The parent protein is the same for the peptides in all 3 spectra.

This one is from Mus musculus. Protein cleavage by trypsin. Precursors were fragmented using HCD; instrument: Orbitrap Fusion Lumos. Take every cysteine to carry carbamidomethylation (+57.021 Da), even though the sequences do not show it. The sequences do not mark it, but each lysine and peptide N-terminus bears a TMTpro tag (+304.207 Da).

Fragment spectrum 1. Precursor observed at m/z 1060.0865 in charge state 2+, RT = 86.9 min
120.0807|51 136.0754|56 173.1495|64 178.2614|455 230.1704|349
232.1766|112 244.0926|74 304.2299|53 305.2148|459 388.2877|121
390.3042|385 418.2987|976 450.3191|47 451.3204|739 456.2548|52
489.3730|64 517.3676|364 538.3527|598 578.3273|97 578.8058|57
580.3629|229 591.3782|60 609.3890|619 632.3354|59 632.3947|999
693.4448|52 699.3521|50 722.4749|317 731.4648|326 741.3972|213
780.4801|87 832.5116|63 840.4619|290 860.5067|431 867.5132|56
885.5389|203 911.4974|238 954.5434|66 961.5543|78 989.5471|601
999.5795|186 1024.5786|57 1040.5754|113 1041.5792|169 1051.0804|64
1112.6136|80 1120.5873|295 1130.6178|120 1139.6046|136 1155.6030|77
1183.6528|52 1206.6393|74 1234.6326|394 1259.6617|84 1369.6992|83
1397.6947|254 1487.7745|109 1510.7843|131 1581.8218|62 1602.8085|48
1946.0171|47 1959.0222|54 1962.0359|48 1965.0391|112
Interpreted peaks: imm. Y (136.0754), intact tag (305.2148), a1+ (390.3042), b1+ (418.2987), y1+ (451.3204), a2+ (489.3730), b2+ (517.3676), y2+ (538.3527), y3-H2O+ (591.3782), y3+ (609.3890), b3+ (632.3947), y4+ (722.4749), b4+ (731.4648), a5+ (832.5116), b5+ (860.5067), y5+ (885.5389), a6+ (961.5543), b6+ (989.5471), y6+ (999.5795), prec-H2O++ (1051.0804), y7-H2O+ (1112.6136), b7+ (1120.5873), y7+ (1130.6178), a8+ (1206.6393), b8+ (1234.6326), y8+ (1259.6617), a9+ (1369.6992), b9+ (1397.6947), y10+ (1487.7745), b10+ (1510.7843), b11+ (1581.8218), y11+ (1602.8085)
Call: LVDVEEMNYLASK
Confidence in the match: 99%

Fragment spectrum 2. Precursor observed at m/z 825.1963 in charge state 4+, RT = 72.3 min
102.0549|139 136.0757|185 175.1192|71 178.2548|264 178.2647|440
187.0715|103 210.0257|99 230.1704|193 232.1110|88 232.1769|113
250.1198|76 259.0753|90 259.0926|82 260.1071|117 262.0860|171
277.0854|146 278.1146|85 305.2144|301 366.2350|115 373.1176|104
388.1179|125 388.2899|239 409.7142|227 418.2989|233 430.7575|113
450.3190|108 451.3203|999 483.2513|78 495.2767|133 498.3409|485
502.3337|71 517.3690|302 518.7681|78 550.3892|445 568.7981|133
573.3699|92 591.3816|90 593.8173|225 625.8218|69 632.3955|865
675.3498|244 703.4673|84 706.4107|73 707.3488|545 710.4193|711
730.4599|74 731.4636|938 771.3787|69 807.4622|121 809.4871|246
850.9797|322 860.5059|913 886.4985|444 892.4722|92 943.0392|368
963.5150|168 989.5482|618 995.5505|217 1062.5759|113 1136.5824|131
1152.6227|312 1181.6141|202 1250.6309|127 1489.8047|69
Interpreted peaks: imm. E (102.0549), imm. Y (136.0757), internal GE (187.0715), internal VC-CO (232.1110), internal NY-CO (250.1198), internal EM[+15.9949]-H2O (259.0753), internal EE (259.0926), internal VC (260.1071), internal M[+15.9949]N (262.0860), internal EM[+15.9949] (277.0854), internal NY (278.1146), intact tag (305.2144), b1+ (418.2989), y1+ (451.3203), b2+ (517.3690), y2+ (550.3892), internal ASK-H2O (573.3699), internal ASK (591.3816), b3+ (632.3955), a4+ (703.4673), internal SKGE (706.4107), y3+ (710.4193), b4+ (731.4636), y9++ (807.4622), y4+ (809.4871), y10++ (850.9797), b5+ (860.5059), y11++ (886.4985), y12++ (943.0392), b6+ (989.5482), y6+ (995.5505), b7+ (1136.5824), y8+ (1181.6141), b8+ (1250.6309)
Call: LVDVEEM[+15.9949]NYLASKGEGEVCVK
Confidence in the match: 99%

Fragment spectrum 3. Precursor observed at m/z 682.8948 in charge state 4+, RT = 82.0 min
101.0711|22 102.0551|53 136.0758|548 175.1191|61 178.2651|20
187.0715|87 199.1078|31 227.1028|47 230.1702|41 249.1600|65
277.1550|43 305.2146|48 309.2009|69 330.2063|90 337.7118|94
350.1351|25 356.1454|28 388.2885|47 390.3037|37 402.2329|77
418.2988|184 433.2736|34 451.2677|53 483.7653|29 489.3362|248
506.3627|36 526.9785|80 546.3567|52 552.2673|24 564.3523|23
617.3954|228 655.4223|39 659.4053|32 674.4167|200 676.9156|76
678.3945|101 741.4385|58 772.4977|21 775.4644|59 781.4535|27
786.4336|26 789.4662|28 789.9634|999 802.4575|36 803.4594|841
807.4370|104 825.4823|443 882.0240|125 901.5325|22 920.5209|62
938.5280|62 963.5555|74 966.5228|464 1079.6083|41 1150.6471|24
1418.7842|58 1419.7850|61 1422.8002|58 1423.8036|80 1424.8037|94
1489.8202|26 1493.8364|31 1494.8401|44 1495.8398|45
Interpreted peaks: imm. Q (101.0711), imm. E (102.0551), imm. Y (136.0758), y1+ (175.1191), internal GE (187.0715), internal PE-CO (199.1078), internal PE (227.1028), internal YI-CO (249.1600), internal YI (277.1550), intact tag (305.2146), internal GEY (350.1351), a1+ (390.3037), b1+ (418.2988), y3+ (451.2677), b2+ (489.3362), y10+++ (526.9785), y4+ (564.3523), b3+ (617.3954), internal PEK (659.4053), b4+ (674.4167), y8++ (676.9156), y5+ (678.3945), y9++ (741.4385), a5+ (775.4644), y10-NH3++ (781.4535), b5-NH3+ (786.4336), y10++ (789.9634), b5+ (803.4594), y6+ (807.4370), y11++ (825.4823), y12++ (882.0240), internal PEKIE (901.5325), y7+ (920.5209), a6+ (938.5280), y13++ (963.5555), b6+ (966.5228), b7+ (1079.6083), b8+ (1150.6471)
Call: LAQGEYIAPEKIENIYLR
Confidence in the match: 99%

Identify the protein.
Long-chain-fatty-acid--CoA ligase 1 (Acsl1, P41216).

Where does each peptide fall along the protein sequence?
LVDVEEMNYLASK (492-504), LVDVEEMNYLASKGEGEVCVK (492-512), LAQGEYIAPEKIENIYLR (563-580).

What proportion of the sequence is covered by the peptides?
6% of the sequence (39 out of 699 residues).